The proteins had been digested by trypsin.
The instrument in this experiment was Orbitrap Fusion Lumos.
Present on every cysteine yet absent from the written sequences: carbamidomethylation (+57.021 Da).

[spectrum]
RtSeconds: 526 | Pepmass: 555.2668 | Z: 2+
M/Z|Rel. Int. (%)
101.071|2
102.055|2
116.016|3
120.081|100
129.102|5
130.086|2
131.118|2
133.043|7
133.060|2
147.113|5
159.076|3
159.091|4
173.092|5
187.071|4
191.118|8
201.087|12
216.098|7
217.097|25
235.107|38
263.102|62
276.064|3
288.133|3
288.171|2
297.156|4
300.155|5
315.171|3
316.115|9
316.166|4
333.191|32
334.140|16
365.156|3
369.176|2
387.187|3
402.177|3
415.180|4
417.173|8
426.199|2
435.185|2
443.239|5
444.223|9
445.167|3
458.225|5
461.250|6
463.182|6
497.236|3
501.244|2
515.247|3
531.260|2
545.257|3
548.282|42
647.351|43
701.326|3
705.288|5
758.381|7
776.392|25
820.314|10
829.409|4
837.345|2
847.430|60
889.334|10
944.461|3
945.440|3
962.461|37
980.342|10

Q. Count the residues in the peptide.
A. It contains 9 residues.

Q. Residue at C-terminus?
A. Lysine [K].

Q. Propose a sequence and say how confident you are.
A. {"FDAEVSQWK": "99%"}

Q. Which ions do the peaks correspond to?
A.
m/z 120.08: imm. F
m/z 263.10: b2
m/z 847.43: y7
m/z 647.35: y5
m/z 548.28: y4
m/z 235.11: a2
m/z 962.46: y8
m/z 333.19: y2
m/z 776.39: y6
m/z 334.14: b3
m/z 201.09: internal AE
m/z 444.22: y3-NH3
m/z 316.12: internal DAE
m/z 216.10: internal SQ
m/z 758.38: y6-H2O
m/z 461.25: y3
m/z 463.18: b4
m/z 300.16: internal AEV
m/z 173.09: internal AE-CO
m/z 147.11: y1
m/z 129.10: y1-H2O
m/z 443.24: y3-H2O
m/z 159.09: imm. W
m/z 415.18: internal DAEV
m/z 187.07: internal DA
m/z 316.17: y2-NH3
m/z 315.17: y5-H2O++
m/z 445.17: b4-H2O
m/z 159.08: internal DA-CO
m/z 387.19: internal AEVS
m/z 402.18: internal SQW
m/z 101.07: imm. Q
m/z 435.19: a4
m/z 130.09: y1-NH3
m/z 531.26: y4-NH3
m/z 501.24: internal VSQW
m/z 102.06: imm. E

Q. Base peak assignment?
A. mz=120.081; ion=imm. F; description=the immonium ion of phenylalanine

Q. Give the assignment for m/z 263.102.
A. m/z 263.102 corresponds to b2, i.e. the first 2 residues (FD), charge 1+.

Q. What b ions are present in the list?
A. b2, b3 and b4.

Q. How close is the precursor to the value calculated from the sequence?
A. Since the calculated m/z is 555.2667, the error works out to +0.1 ppm.